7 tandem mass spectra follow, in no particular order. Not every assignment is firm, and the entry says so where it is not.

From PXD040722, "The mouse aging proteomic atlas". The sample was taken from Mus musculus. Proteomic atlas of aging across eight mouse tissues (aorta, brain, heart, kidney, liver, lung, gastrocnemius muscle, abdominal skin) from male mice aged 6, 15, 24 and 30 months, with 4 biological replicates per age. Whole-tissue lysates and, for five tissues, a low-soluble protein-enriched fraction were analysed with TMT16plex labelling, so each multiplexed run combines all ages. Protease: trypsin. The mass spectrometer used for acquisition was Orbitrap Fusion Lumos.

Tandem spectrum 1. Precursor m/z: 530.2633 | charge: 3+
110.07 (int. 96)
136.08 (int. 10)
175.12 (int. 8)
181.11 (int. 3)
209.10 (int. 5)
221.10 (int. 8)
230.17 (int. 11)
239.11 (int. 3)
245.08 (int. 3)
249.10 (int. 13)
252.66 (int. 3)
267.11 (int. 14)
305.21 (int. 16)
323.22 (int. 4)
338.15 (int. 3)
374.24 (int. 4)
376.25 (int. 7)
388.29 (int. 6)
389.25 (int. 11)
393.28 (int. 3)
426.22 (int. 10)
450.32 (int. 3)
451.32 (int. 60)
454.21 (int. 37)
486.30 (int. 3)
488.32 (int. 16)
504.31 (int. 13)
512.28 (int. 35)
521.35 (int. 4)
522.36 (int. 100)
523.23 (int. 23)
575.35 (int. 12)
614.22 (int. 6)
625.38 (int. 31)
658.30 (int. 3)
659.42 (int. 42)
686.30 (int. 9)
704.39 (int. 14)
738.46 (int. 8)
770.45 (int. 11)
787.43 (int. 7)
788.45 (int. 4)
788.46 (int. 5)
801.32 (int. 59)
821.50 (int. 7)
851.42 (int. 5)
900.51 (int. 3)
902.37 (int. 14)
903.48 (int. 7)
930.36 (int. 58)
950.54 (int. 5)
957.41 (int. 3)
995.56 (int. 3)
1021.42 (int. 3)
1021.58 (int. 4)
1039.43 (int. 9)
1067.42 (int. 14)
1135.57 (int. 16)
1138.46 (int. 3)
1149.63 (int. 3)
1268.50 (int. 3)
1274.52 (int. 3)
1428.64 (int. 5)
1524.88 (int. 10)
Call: [+304.2071]-C[+45.9877]S[-18.0106]YDEHAK[+304.2071]
ID confidence: tentative, 40%
Peak identities:
110.07 (int. 96) = immonium H
136.08 (int. 10) = immonium Y
175.12 (int. 8) = ?
181.11 (int. 3) = internal HA-CO
209.10 (int. 5) = internal HA
221.10 (int. 8) = ?
230.17 (int. 11) = ?
239.11 (int. 3) = internal EH-CO
245.08 (int. 3) = internal DE
249.10 (int. 13) = internal EH-H2O
252.66 (int. 3) = ?
267.11 (int. 14) = internal EH
305.21 (int. 16) = intact tag
323.22 (int. 4) = ?
338.15 (int. 3) = internal EHA
374.24 (int. 4) = ?
376.25 (int. 7) = ?
388.29 (int. 6) = ?
389.25 (int. 11) = ?
393.28 (int. 3) = ?
426.22 (int. 10) = a1
450.32 (int. 3) = ?
451.32 (int. 60) = y1
454.21 (int. 37) = b1
486.30 (int. 3) = ?
488.32 (int. 16) = ?
504.31 (int. 13) = ?
512.28 (int. 35) = ?
521.35 (int. 4) = ?
522.36 (int. 100) = y2
523.23 (int. 23) = b2
575.35 (int. 12) = ?
614.22 (int. 6) = ?
625.38 (int. 31) = ?
658.30 (int. 3) = a3
659.42 (int. 42) = y3
686.30 (int. 9) = b3
704.39 (int. 14) = ?
738.46 (int. 8) = ?
770.45 (int. 11) = y4-H2O
787.43 (int. 7) = ?
788.45 (int. 4) = ?
788.46 (int. 5) = y4
801.32 (int. 59) = b4
821.50 (int. 7) = ?
851.42 (int. 5) = ?
900.51 (int. 3) = ?
902.37 (int. 14) = a5
903.48 (int. 7) = y5
930.36 (int. 58) = b5
950.54 (int. 5) = ?
957.41 (int. 3) = ?
995.56 (int. 3) = ?
1021.42 (int. 3) = ?
1021.58 (int. 4) = ?
1039.43 (int. 9) = a6
1067.42 (int. 14) = b6
1135.57 (int. 16) = y7
1138.46 (int. 3) = b7
1149.63 (int. 3) = ?
1268.50 (int. 3) = ?
1274.52 (int. 3) = ?
1428.64 (int. 5) = ?
1524.88 (int. 10) = ?

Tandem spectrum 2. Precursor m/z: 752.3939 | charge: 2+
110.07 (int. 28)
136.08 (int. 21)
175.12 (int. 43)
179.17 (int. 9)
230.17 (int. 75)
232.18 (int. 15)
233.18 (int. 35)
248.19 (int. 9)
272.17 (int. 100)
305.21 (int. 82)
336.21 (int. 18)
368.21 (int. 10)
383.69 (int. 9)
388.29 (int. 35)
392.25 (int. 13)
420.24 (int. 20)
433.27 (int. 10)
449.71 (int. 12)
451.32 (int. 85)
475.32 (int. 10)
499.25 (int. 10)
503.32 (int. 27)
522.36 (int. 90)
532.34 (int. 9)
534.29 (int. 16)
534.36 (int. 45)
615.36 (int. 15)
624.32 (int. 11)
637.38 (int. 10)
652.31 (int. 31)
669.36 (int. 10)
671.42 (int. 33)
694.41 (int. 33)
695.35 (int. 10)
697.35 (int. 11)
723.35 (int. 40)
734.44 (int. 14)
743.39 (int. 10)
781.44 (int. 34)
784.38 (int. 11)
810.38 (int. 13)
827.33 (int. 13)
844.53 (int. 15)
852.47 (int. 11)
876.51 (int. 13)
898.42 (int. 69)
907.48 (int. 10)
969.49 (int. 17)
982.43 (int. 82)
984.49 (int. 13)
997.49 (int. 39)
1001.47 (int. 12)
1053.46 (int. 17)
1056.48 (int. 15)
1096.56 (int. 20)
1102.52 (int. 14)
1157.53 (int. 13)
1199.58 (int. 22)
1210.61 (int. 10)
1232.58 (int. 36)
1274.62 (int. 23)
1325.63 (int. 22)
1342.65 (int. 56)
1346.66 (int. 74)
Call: [+304.2071]-PTC[+45.9877]ASGDAK[+304.2071]
ID confidence: good, 90%
Peak identities:
110.07 (int. 28) = ?
136.08 (int. 21) = ?
175.12 (int. 43) = ?
179.17 (int. 9) = ?
230.17 (int. 75) = ?
232.18 (int. 15) = ?
233.18 (int. 35) = ?
248.19 (int. 9) = ?
272.17 (int. 100) = ?
305.21 (int. 82) = intact tag
336.21 (int. 18) = ?
368.21 (int. 10) = ?
383.69 (int. 9) = ?
388.29 (int. 35) = ?
392.25 (int. 13) = ?
420.24 (int. 20) = ?
433.27 (int. 10) = ?
449.71 (int. 12) = ?
451.32 (int. 85) = y1
475.32 (int. 10) = a2
499.25 (int. 10) = ?
503.32 (int. 27) = b2
522.36 (int. 90) = y2
532.34 (int. 9) = ?
534.29 (int. 16) = ?
534.36 (int. 45) = ?
615.36 (int. 15) = ?
624.32 (int. 11) = a3
637.38 (int. 10) = y3
652.31 (int. 31) = b3
669.36 (int. 10) = ?
671.42 (int. 33) = ?
694.41 (int. 33) = y4
695.35 (int. 10) = a4
697.35 (int. 11) = ?
723.35 (int. 40) = b4
734.44 (int. 14) = ?
743.39 (int. 10) = prec-H2O++
781.44 (int. 34) = y5
784.38 (int. 11) = ?
810.38 (int. 13) = b5
827.33 (int. 13) = ?
844.53 (int. 15) = ?
852.47 (int. 11) = y6
876.51 (int. 13) = ?
898.42 (int. 69) = ?
907.48 (int. 10) = ?
969.49 (int. 17) = ?
982.43 (int. 82) = b7
984.49 (int. 13) = ?
997.49 (int. 39) = ?
1001.47 (int. 12) = y7
1053.46 (int. 17) = b8
1056.48 (int. 15) = ?
1096.56 (int. 20) = ?
1102.52 (int. 14) = y8
1157.53 (int. 13) = ?
1199.58 (int. 22) = ?
1210.61 (int. 10) = ?
1232.58 (int. 36) = ?
1274.62 (int. 23) = ?
1325.63 (int. 22) = ?
1342.65 (int. 56) = ?
1346.66 (int. 74) = ?

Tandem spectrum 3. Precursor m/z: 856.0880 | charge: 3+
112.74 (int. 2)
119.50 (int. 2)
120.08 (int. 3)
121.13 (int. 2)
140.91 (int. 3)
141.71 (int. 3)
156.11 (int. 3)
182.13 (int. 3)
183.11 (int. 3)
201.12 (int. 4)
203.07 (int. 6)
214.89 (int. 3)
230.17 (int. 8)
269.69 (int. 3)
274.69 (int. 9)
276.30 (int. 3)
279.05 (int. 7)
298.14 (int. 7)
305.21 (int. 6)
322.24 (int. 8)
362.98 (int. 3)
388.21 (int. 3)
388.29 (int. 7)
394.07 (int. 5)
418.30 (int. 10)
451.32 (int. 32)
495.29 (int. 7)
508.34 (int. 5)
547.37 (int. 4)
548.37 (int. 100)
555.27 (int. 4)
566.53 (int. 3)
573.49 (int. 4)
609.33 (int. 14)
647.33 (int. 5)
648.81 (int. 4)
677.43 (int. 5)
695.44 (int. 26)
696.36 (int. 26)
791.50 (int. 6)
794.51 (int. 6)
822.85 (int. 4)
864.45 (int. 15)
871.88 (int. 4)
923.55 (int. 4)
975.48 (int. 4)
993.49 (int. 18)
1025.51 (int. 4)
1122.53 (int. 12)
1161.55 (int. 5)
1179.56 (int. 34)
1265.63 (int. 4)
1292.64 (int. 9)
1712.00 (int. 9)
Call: [+304.2071]-W[+3.9949]NSPAEEGLSDC[+45.9877]EVFPK[+304.2071]
ID confidence: tentative, 40%
Peak identities:
112.74 (int. 2) = ?
119.50 (int. 2) = ?
120.08 (int. 3) = immonium F
121.13 (int. 2) = ?
140.91 (int. 3) = ?
141.71 (int. 3) = ?
156.11 (int. 3) = ?
182.13 (int. 3) = ?
183.11 (int. 3) = internal LS-H2O
201.12 (int. 4) = internal LS
203.07 (int. 6) = internal SD
214.89 (int. 3) = ?
230.17 (int. 8) = ?
269.69 (int. 3) = ?
274.69 (int. 9) = y2++
276.30 (int. 3) = ?
279.05 (int. 7) = internal C[+45.9877]E
298.14 (int. 7) = internal PAE
305.21 (int. 6) = intact tag
322.24 (int. 8) = ?
362.98 (int. 3) = ?
388.21 (int. 3) = ?
388.29 (int. 7) = ?
394.07 (int. 5) = internal DC[+45.9877]E
418.30 (int. 10) = ?
451.32 (int. 32) = y1
495.29 (int. 7) = b1
508.34 (int. 5) = ?
547.37 (int. 4) = ?
548.37 (int. 100) = y2
555.27 (int. 4) = ?
566.53 (int. 3) = ?
573.49 (int. 4) = ?
609.33 (int. 14) = b2
647.33 (int. 5) = ?
648.81 (int. 4) = ?
677.43 (int. 5) = y3-H2O
695.44 (int. 26) = y3
696.36 (int. 26) = b3
791.50 (int. 6) = ?
794.51 (int. 6) = y4
822.85 (int. 4) = ?
864.45 (int. 15) = b5
871.88 (int. 4) = ?
923.55 (int. 4) = y5
975.48 (int. 4) = b6-H2O
993.49 (int. 18) = b6
1025.51 (int. 4) = ?
1122.53 (int. 12) = b7
1161.55 (int. 5) = b8-H2O
1179.56 (int. 34) = b8
1265.63 (int. 4) = ?
1292.64 (int. 9) = b9
1712.00 (int. 9) = ?

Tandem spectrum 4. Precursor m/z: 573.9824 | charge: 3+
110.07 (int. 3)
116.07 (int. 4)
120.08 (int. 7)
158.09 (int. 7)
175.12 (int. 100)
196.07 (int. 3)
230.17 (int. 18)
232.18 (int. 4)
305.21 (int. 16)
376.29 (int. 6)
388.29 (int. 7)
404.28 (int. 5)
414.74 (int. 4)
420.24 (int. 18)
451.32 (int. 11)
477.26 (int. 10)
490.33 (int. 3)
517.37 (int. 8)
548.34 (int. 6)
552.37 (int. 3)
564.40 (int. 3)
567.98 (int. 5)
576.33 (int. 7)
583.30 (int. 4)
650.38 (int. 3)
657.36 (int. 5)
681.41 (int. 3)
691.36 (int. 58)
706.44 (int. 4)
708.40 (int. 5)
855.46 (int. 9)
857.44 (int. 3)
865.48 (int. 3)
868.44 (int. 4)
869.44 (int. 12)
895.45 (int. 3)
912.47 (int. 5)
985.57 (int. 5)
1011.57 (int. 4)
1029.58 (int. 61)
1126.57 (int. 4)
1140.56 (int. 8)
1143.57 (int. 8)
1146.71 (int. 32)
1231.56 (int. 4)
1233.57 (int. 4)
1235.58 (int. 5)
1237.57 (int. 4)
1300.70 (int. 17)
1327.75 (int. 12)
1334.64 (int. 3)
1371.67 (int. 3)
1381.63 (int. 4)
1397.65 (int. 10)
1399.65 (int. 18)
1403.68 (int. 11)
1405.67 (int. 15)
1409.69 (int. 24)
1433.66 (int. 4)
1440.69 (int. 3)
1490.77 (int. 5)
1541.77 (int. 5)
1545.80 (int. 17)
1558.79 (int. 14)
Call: [TMTpro]-DGVDFGK[TMTpro]W[Dioxidation]R
ID confidence: good, 90%
Peak identities:
110.07 (int. 3) = ?
116.07 (int. 4) = ?
120.08 (int. 7) = immonium F
158.09 (int. 7) = y1-NH3
175.12 (int. 100) = y1
196.07 (int. 3) = ?
230.17 (int. 18) = ?
232.18 (int. 4) = ?
305.21 (int. 16) = intact tag
376.29 (int. 6) = ?
388.29 (int. 7) = ?
404.28 (int. 5) = ?
414.74 (int. 4) = ?
420.24 (int. 18) = b1
451.32 (int. 11) = ?
477.26 (int. 10) = b2
490.33 (int. 3) = internal GK[TMTpro]
517.37 (int. 8) = ?
548.34 (int. 6) = a3
552.37 (int. 3) = ?
564.40 (int. 3) = ?
567.98 (int. 5) = prec-H2O+++
576.33 (int. 7) = b3
583.30 (int. 4) = ?
650.38 (int. 3) = ?
657.36 (int. 5) = ?
681.41 (int. 3) = ?
691.36 (int. 58) = b4
706.44 (int. 4) = ?
708.40 (int. 5) = internal GK[TMTpro]W[Dioxidation]
855.46 (int. 9) = internal FGK[TMTpro]W[Dioxidation]
857.44 (int. 3) = ?
865.48 (int. 3) = y4-NH3
868.44 (int. 4) = ?
869.44 (int. 12) = ?
895.45 (int. 3) = b6
912.47 (int. 5) = ?
985.57 (int. 5) = ?
1011.57 (int. 4) = ?
1029.58 (int. 61) = y5
1126.57 (int. 4) = ?
1140.56 (int. 8) = ?
1143.57 (int. 8) = ?
1146.71 (int. 32) = ?
1231.56 (int. 4) = ?
1233.57 (int. 4) = ?
1235.58 (int. 5) = ?
1237.57 (int. 4) = ?
1300.70 (int. 17) = y8
1327.75 (int. 12) = b7
1334.64 (int. 3) = ?
1371.67 (int. 3) = ?
1381.63 (int. 4) = ?
1397.65 (int. 10) = ?
1399.65 (int. 18) = ?
1403.68 (int. 11) = ?
1405.67 (int. 15) = ?
1409.69 (int. 24) = ?
1433.66 (int. 4) = ?
1440.69 (int. 3) = ?
1490.77 (int. 5) = ?
1541.77 (int. 5) = ?
1545.80 (int. 17) = b8
1558.79 (int. 14) = ?

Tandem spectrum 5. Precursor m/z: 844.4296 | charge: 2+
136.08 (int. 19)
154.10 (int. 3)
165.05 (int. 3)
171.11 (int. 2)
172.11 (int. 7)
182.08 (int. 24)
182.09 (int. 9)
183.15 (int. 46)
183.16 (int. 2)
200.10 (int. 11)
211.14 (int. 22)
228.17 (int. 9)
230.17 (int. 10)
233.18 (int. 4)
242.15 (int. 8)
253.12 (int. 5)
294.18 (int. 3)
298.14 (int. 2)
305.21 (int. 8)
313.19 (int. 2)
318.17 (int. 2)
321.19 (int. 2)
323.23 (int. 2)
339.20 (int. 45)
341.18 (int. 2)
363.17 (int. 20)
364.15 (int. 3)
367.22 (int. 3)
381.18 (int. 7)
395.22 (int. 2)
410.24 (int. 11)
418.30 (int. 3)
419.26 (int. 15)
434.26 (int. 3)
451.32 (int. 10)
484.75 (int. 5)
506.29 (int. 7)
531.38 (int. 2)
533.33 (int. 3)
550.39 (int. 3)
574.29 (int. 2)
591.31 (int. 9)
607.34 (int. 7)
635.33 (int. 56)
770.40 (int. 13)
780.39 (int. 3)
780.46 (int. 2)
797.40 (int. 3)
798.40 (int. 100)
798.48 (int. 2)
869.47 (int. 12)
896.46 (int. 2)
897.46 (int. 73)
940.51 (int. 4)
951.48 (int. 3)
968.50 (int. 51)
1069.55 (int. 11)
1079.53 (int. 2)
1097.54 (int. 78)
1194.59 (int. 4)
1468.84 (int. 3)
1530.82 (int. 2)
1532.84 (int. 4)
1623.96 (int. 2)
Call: [TMTpro]-NSEYVAEPIQAY
ID confidence: firm, 99%
Peak identities:
136.08 (int. 19) = immonium Y
154.10 (int. 3) = ?
165.05 (int. 3) = ?
171.11 (int. 2) = internal VA
172.11 (int. 7) = internal QA-CO
182.08 (int. 24) = y1
182.09 (int. 9) = ?
183.15 (int. 46) = internal PI-CO
183.16 (int. 2) = ?
200.10 (int. 11) = internal QA
211.14 (int. 22) = internal PI
228.17 (int. 9) = ?
230.17 (int. 10) = ?
233.18 (int. 4) = ?
242.15 (int. 8) = internal IQ
253.12 (int. 5) = y2
294.18 (int. 3) = ?
298.14 (int. 2) = internal AEP
305.21 (int. 8) = intact tag
313.19 (int. 2) = internal IQA
318.17 (int. 2) = ?
321.19 (int. 2) = ?
323.23 (int. 2) = ?
339.20 (int. 45) = internal PIQ
341.18 (int. 2) = ?
363.17 (int. 20) = y3-H2O
364.15 (int. 3) = y3-NH3
367.22 (int. 3) = ?
381.18 (int. 7) = y3
395.22 (int. 2) = ?
410.24 (int. 11) = internal PIQA
418.30 (int. 3) = ?
419.26 (int. 15) = b1
434.26 (int. 3) = ?
451.32 (int. 10) = ?
484.75 (int. 5) = ?
506.29 (int. 7) = b2
531.38 (int. 2) = ?
533.33 (int. 3) = ?
550.39 (int. 3) = ?
574.29 (int. 2) = y5-NH3
591.31 (int. 9) = y5
607.34 (int. 7) = a3
635.33 (int. 56) = b3
770.40 (int. 13) = a4
780.39 (int. 3) = b4-H2O
780.46 (int. 2) = ?
797.40 (int. 3) = ?
798.40 (int. 100) = b4
798.48 (int. 2) = ?
869.47 (int. 12) = a5
896.46 (int. 2) = ?
897.46 (int. 73) = b5
940.51 (int. 4) = a6
951.48 (int. 3) = b6-NH3
968.50 (int. 51) = b6
1069.55 (int. 11) = a7
1079.53 (int. 2) = b7-H2O
1097.54 (int. 78) = b7
1194.59 (int. 4) = b8
1468.84 (int. 3) = ?
1530.82 (int. 2) = ?
1532.84 (int. 4) = ?
1623.96 (int. 2) = ?

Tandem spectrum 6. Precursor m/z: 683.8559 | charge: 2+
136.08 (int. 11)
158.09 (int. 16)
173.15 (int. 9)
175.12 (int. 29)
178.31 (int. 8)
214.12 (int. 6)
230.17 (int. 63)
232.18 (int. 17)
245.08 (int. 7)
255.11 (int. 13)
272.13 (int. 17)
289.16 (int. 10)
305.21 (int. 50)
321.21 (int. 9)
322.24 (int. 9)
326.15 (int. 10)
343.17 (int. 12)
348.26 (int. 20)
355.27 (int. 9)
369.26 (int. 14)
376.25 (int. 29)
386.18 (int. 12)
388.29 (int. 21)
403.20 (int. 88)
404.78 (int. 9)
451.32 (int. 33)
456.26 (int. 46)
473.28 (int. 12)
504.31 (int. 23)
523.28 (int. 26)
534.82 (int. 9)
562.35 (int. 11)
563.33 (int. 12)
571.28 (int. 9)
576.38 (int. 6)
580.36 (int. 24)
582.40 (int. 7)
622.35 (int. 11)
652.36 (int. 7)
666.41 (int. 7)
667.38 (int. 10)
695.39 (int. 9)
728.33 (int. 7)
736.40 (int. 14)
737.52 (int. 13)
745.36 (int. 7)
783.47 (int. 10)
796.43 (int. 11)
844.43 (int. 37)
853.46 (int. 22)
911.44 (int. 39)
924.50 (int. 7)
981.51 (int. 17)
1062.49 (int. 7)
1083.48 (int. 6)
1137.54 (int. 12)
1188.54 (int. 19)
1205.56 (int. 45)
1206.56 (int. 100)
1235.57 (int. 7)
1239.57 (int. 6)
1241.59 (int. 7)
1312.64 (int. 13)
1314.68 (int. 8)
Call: [TMTpro]-W[Dioxidation]VNLDNNR
ID confidence: good, 90%
Peak identities:
136.08 (int. 11) = ?
158.09 (int. 16) = y1-NH3
173.15 (int. 9) = ?
175.12 (int. 29) = y1
178.31 (int. 8) = ?
214.12 (int. 6) = ?
230.17 (int. 63) = ?
232.18 (int. 17) = ?
245.08 (int. 7) = ?
255.11 (int. 13) = ?
272.13 (int. 17) = y2-NH3
289.16 (int. 10) = y2
305.21 (int. 50) = intact tag
321.21 (int. 9) = ?
322.24 (int. 9) = ?
326.15 (int. 10) = ?
343.17 (int. 12) = ?
348.26 (int. 20) = ?
355.27 (int. 9) = ?
369.26 (int. 14) = ?
376.25 (int. 29) = ?
386.18 (int. 12) = y3-NH3
388.29 (int. 21) = ?
403.20 (int. 88) = y3
404.78 (int. 9) = ?
451.32 (int. 33) = ?
456.26 (int. 46) = ?
473.28 (int. 12) = ?
504.31 (int. 23) = ?
523.28 (int. 26) = b1
534.82 (int. 9) = ?
562.35 (int. 11) = ?
563.33 (int. 12) = ?
571.28 (int. 9) = ?
576.38 (int. 6) = ?
580.36 (int. 24) = ?
582.40 (int. 7) = ?
622.35 (int. 11) = b2
652.36 (int. 7) = ?
666.41 (int. 7) = ?
667.38 (int. 10) = ?
695.39 (int. 9) = ?
728.33 (int. 7) = y6-NH3
736.40 (int. 14) = b3
737.52 (int. 13) = ?
745.36 (int. 7) = y6
783.47 (int. 10) = ?
796.43 (int. 11) = ?
844.43 (int. 37) = y7
853.46 (int. 22) = ?
911.44 (int. 39) = ?
924.50 (int. 7) = ?
981.51 (int. 17) = ?
1062.49 (int. 7) = ?
1083.48 (int. 6) = ?
1137.54 (int. 12) = ?
1188.54 (int. 19) = ?
1205.56 (int. 45) = ?
1206.56 (int. 100) = ?
1235.57 (int. 7) = ?
1239.57 (int. 6) = ?
1241.59 (int. 7) = ?
1312.64 (int. 13) = ?
1314.68 (int. 8) = ?

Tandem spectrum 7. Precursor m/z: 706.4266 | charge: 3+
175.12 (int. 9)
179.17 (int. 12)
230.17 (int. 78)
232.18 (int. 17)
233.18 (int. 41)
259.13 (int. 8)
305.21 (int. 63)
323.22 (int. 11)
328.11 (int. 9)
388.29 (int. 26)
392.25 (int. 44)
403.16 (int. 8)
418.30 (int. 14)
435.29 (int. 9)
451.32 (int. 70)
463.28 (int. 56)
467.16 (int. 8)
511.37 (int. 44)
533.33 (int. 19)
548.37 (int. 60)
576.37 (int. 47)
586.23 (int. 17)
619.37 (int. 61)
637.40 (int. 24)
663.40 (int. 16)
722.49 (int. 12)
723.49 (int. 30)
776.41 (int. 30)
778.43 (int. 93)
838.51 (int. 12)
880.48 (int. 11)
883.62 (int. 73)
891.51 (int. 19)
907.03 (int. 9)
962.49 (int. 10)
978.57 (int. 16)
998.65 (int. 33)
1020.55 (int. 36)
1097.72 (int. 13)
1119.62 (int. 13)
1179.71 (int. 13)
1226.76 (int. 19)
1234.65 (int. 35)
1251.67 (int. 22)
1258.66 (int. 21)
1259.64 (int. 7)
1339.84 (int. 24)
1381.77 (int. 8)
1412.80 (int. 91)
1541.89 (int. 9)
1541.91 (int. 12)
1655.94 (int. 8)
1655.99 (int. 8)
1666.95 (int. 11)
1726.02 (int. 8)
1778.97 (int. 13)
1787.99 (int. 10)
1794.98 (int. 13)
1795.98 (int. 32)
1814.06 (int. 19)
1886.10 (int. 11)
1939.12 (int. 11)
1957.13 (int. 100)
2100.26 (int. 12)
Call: [TMTpro]-SAISDIEVDK[TMTpro]K[TMTpro]
ID confidence: firm, 99%
Peak identities:
175.12 (int. 9) = ?
179.17 (int. 12) = ?
230.17 (int. 78) = ?
232.18 (int. 17) = ?
233.18 (int. 41) = ?
259.13 (int. 8) = ?
305.21 (int. 63) = intact tag
323.22 (int. 11) = ?
328.11 (int. 9) = ?
388.29 (int. 26) = ?
392.25 (int. 44) = b1
403.16 (int. 8) = ?
418.30 (int. 14) = ?
435.29 (int. 9) = a2
451.32 (int. 70) = y1
463.28 (int. 56) = b2
467.16 (int. 8) = ?
511.37 (int. 44) = ?
533.33 (int. 19) = ?
548.37 (int. 60) = a3
576.37 (int. 47) = b3
586.23 (int. 17) = ?
619.37 (int. 61) = ?
637.40 (int. 24) = ?
663.40 (int. 16) = b4
722.49 (int. 12) = ?
723.49 (int. 30) = ?
776.41 (int. 30) = ?
778.43 (int. 93) = b5
838.51 (int. 12) = ?
880.48 (int. 11) = ?
883.62 (int. 73) = y2
891.51 (int. 19) = b6
907.03 (int. 9) = ?
962.49 (int. 10) = ?
978.57 (int. 16) = ?
998.65 (int. 33) = y3
1020.55 (int. 36) = b7
1097.72 (int. 13) = y4
1119.62 (int. 13) = b8
1179.71 (int. 13) = ?
1226.76 (int. 19) = y5
1234.65 (int. 35) = b9
1251.67 (int. 22) = ?
1258.66 (int. 21) = ?
1259.64 (int. 7) = ?
1339.84 (int. 24) = y6
1381.77 (int. 8) = ?
1412.80 (int. 91) = ?
1541.89 (int. 9) = ?
1541.91 (int. 12) = y8
1655.94 (int. 8) = ?
1655.99 (int. 8) = ?
1666.95 (int. 11) = b10
1726.02 (int. 8) = y10
1778.97 (int. 13) = ?
1787.99 (int. 10) = ?
1794.98 (int. 13) = ?
1795.98 (int. 32) = ?
1814.06 (int. 19) = ?
1886.10 (int. 11) = ?
1939.12 (int. 11) = ?
1957.13 (int. 100) = ?
2100.26 (int. 12) = ?